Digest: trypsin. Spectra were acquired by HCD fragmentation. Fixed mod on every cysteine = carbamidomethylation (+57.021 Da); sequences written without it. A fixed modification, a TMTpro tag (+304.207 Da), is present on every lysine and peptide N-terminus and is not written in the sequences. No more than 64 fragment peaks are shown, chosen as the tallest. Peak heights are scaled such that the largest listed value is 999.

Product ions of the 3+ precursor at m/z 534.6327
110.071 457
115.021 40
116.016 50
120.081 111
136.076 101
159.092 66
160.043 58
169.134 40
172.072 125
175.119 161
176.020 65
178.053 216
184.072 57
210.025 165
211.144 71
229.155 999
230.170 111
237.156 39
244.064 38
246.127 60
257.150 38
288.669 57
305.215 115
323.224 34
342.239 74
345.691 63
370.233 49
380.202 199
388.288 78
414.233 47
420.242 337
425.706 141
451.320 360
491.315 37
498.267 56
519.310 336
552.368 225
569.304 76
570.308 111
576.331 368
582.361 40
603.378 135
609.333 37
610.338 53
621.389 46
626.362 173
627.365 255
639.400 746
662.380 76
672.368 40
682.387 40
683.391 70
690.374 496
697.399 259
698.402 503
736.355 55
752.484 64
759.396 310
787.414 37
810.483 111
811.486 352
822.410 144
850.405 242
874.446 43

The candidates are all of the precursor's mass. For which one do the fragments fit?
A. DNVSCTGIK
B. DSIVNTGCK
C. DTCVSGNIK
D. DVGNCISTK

Final answer: D, DVGNCISTK.

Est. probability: 0.99
Peak identities: whole tag (305.215); b1 (420.242); y1 (451.320); a2 (491.315); b2 (519.310); y2 (552.368); b3 (576.331); y3-H2O (621.389); y3 (639.400); a4 (662.380); b4-H2O (672.368); b4 (690.374); y4 (752.484); a5 (822.410); b5 (850.405)